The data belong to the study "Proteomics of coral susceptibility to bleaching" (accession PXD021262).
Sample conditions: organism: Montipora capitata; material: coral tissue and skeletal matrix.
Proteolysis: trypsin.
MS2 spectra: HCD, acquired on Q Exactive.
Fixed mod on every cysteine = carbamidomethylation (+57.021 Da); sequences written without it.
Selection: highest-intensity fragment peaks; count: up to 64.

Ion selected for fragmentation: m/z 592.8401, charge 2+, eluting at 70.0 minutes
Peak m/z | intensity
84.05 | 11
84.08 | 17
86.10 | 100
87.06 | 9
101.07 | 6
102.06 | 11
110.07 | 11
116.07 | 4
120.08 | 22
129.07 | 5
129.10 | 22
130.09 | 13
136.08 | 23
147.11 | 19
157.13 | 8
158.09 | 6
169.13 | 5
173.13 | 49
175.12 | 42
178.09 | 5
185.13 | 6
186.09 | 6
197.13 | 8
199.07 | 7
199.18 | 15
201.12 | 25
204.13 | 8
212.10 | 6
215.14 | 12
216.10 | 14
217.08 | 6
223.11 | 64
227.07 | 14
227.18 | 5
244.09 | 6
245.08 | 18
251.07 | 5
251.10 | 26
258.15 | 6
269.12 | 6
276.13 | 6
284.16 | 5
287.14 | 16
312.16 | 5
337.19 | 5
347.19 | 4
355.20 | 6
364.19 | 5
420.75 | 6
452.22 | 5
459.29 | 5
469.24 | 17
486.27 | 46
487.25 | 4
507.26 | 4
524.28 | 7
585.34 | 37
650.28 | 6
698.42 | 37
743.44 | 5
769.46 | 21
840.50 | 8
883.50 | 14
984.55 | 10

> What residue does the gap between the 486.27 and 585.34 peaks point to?
It works out to 99.07, which fits valine (V) (residue mass 99.07).

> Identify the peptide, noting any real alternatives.
  SLTNAIVPVDR: 0.99

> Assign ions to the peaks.
m/z 86.10: imm(L/I)
m/z 87.06: imm(N)
m/z 157.13: internal AI-CO
m/z 158.09: y1-NH3
m/z 169.13: internal VP-CO
m/z 173.13: a2
m/z 175.12: y1
m/z 185.13: internal AI
m/z 186.09: internal NA
m/z 197.13: internal VP
m/z 201.12: b2
m/z 215.14: internal LT
m/z 216.10: internal TN
m/z 269.12: internal TNA-H2O
m/z 284.16: b3-H2O
m/z 287.14: internal TNA
m/z 312.16: internal PVD
m/z 469.24: b5-H2O
m/z 486.27: y4
m/z 487.25: b5
m/z 585.34: y5
m/z 698.42: y6
m/z 769.46: y7
m/z 883.50: y8
m/z 984.55: y9

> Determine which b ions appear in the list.
b2 and b5.